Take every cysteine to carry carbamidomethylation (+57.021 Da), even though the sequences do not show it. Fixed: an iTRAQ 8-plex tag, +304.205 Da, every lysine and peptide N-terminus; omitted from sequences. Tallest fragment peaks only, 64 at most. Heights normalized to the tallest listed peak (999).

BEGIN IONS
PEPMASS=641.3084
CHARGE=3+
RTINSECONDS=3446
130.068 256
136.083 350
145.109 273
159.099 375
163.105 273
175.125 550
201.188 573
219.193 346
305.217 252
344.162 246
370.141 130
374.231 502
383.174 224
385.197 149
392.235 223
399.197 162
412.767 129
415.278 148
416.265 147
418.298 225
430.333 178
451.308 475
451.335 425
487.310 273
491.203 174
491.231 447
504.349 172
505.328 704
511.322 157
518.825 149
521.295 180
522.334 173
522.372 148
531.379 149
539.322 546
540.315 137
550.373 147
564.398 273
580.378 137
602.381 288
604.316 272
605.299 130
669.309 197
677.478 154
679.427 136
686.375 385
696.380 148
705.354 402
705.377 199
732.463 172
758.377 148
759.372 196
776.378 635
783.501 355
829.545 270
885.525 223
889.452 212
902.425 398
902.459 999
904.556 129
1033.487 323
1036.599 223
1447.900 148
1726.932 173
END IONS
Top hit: SFFTDMLATLSNDR (secure)
Chemical formula: C77[13C]7H132N21[15N]O27S
Precursor mass error: -27.3 ppm
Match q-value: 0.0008
Organism: Arachis hypogaea
Order not fixed by the main ion series: S1-F2, T4-D5, L10-R14
Peaks accounted for:
- b(5), 902.459
- y(7), 776.378
- b(2), 539.322
- y(6), 705.354
- b(3), 686.375
- b(6), 1033.487
- y(5), 604.316
- y(7)-17, 759.372
- b(2)-18, 521.295
- a(2), 511.322
- y(7)-18, 758.377

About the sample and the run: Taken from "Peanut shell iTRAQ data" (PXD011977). Species of origin: Arachis hypogaea. Proteolysis: trypsin. Instrument: TripleTOF 5600.